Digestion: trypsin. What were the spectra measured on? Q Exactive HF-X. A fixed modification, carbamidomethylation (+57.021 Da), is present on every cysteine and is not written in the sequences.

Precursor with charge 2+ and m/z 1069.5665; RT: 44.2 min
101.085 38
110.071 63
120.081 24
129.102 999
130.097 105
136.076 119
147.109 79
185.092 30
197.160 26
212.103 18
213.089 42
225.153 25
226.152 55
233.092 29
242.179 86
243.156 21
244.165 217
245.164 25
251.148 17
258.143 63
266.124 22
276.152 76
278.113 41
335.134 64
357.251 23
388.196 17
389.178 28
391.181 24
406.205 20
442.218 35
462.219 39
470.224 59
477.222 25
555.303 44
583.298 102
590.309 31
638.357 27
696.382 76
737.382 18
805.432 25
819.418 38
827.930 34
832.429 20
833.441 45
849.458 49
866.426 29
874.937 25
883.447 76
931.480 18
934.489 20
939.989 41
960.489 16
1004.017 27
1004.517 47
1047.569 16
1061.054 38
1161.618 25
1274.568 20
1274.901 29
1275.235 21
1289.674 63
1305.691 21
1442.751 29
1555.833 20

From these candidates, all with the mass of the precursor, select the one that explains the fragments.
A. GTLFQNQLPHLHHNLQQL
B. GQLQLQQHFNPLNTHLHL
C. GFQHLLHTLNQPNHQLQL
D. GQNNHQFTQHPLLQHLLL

C: GFQHLLHTLNQPNHQLQL. Matched ions (b and y): 3 for A, 1 for B, 16 for C and 1 for D.

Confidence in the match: very high, 99%
Ion assignments:
  638.36 y5
  849.46 y7 +PN
  1305.69 y11
  1442.75 y12 +H
  1555.83 y13 +L
  583.30 b5
  696.38 b6 +L
  833.44 b7 +H
  934.49 b8 +T
  1047.57 b9 +L
  1161.62 b10 +N
  1289.67 b11 +Q
  819.42 b14++ +PNH
  883.45 b15++ +Q
  939.99 b16++ +L
  1004.02 b17++ +Q
  832.43 y7-NH3
  960.49 y8-NH3
  874.94 b15-NH3++
  931.48 b16-NH3++
  555.30 a5
  1061.05 precursor-NH3++
  477.22 int(QPNH)
  110.07 imm. H
  120.08 imm. F
  1004.52 b17++ 13C